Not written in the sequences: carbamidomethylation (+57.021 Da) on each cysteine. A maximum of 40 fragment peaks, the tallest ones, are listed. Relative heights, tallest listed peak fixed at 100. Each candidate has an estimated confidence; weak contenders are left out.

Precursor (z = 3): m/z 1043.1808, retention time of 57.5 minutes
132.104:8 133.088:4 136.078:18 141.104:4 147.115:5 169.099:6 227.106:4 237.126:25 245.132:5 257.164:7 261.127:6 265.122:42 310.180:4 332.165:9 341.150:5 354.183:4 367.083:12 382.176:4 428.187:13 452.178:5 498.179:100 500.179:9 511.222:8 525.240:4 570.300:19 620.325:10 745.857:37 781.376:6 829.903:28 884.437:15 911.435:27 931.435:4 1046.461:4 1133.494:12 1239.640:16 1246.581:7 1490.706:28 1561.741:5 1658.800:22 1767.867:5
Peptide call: GGGLNEQFDLSELPENSTPEDFTEFVKK (prob. 60%); alternatively anything else (prob. 40%)
Peak labels:
y1	147.115
b5-NH3	382.176
b6-NH3	511.222
y10^2	620.325
y15^2	884.437
y10	1239.640
y15	1767.867
Probably co-isolated: TYYPAPFLSDETMPYYK (2+, m/z 1043.49): b2 265.122, y2 310.180, b3 428.187, b4 525.240, y4 570.300, y7 931.435, y8 1046.461, y9 1133.494, y10 1246.581, y12 1490.706, y13 1561.741, y14 1658.800

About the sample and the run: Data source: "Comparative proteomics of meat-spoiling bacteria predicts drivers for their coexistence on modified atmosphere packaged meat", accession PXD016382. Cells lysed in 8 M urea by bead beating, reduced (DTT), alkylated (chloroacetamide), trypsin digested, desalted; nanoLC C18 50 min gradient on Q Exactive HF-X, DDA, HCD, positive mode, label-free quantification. The sample: material: bacterial cells; medium: meat simulation medium; time: exponential growth phase. Cleavage enzyme: trypsin. The measurements used Q Exactive HF-X as the mass spectrometer and HCD for fragmentation.